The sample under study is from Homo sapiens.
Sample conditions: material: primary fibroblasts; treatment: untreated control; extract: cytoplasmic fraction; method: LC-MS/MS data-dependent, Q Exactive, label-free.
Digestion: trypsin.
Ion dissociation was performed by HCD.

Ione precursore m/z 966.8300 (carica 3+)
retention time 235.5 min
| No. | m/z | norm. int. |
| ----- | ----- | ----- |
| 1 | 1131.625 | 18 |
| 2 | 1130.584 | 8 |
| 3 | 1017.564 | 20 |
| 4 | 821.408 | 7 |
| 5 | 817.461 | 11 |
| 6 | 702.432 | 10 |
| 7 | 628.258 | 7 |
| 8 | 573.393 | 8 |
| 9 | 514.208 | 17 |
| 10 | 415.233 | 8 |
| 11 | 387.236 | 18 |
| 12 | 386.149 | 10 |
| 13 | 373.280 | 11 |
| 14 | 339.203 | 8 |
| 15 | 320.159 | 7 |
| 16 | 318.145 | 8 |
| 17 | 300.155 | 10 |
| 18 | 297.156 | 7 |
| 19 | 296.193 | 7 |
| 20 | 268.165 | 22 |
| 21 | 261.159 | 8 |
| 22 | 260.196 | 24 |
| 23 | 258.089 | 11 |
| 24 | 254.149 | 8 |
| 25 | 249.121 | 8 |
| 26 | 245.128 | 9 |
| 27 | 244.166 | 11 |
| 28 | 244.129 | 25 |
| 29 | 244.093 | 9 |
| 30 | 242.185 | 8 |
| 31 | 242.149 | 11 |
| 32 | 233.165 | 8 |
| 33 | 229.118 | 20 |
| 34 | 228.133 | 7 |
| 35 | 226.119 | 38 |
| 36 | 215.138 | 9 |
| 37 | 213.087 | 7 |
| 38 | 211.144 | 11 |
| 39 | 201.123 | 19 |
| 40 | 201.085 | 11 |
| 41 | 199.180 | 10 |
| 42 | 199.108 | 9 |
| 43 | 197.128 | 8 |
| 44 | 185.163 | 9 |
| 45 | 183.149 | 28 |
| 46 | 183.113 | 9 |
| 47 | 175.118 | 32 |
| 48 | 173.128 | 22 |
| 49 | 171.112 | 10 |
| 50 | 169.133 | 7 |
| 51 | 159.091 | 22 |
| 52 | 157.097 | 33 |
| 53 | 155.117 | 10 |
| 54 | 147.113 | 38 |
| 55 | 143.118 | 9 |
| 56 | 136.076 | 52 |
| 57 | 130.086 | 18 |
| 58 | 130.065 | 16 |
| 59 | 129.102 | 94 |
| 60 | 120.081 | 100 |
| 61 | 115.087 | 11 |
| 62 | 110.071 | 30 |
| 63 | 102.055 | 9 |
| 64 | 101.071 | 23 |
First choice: GVSLPLGFTFSFPC[Carbamidomethyl]QQNSLDESILLK isolated at M+1
Estimated confidence: fairly high, 85%
Elemental formula: C132H205N31O40S; Backbone bonds with an ion: 10 of 25; From protein: Hexokinase-2 (HK2, P52789); Position in protein: 593-618; Neutral mass: 2897.468 Da (M+1 peak); Residues whose order the peaks leave open: G1-V2, L4-Q16, S18-L19, S22-I23
Peaks accounted for: 120.081 = imm. F | 129.102 = a2 | 226.119 = b3-18 | 147.113 = y1 | 157.097 = b2 | 183.149 = int. LP-28 | 244.129 = b3 | 260.196 = y2 | 101.071 = imm. Q | 173.128 = int. SL-28 | 268.165 = int. PLG | 1017.564 = y9 | 229.118 = int. LD | 201.123 = int. SL | 130.086 = y1-17 | 1131.625 = y10 | 514.208 = int. PC[Carbamidomethyl]QQ | 373.280 = y3 | 258.089 = int. PC[Carbamidomethyl] | 817.461 = y7 | 211.144 = int. LP | 386.149 = int. PC[Carbamidomethyl]Q | 171.112 = int. LG | 702.432 = y6 | 143.118 = int. LG-28 | 245.128 = int. FP | 183.113 = int. SL-18 | 102.055 = imm. E | 242.185 = y2-18 | 573.393 = y5 | 249.121 = int. FT | 339.203 = b4-18 | 415.233 = int. PLGF